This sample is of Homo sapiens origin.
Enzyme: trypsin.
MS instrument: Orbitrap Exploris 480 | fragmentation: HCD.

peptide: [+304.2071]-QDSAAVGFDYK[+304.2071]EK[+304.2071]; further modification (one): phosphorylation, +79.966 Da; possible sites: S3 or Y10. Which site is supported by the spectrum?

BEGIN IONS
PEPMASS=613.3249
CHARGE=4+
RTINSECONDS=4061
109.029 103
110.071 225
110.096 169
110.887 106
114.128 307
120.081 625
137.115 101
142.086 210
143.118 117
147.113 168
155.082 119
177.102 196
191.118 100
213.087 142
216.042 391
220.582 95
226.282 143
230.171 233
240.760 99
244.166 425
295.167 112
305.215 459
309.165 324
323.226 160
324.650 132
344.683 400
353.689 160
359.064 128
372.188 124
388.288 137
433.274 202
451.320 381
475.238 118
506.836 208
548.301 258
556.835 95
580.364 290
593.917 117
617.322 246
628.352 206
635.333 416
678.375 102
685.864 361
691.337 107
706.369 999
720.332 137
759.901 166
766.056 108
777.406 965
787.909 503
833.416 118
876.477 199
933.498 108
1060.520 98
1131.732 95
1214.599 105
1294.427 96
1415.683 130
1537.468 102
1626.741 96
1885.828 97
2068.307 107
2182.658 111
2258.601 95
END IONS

The modification is on Y10: [+304.2071]-QDSAAVGFDY[+79.9663]K[+304.2071]EK[+304.2071]. Placement on Y10 fits b4 at 706.369, b5 at 777.406 and y7^2 at 787.909; placement on S3 does not.

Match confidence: 0.99
Peak assignments: 120.08 (Imm-F), 216.04 (Imm-Y(ph)), 305.22 (cleaved tag), 359.06 (DY[+79.9663] internal), 433.27 (b1), 451.32 (y1), 506.84 (y3^2), 548.30 (b2), 580.36 (y2), 617.32 (b3-H2O), 628.35 (y4^2), 635.33 (b3), 678.38 (a4), 685.86 (y5^2), 706.37 (b4), 777.41 (b5), 787.91 (y7^2), 876.48 (b6), 933.50 (b7)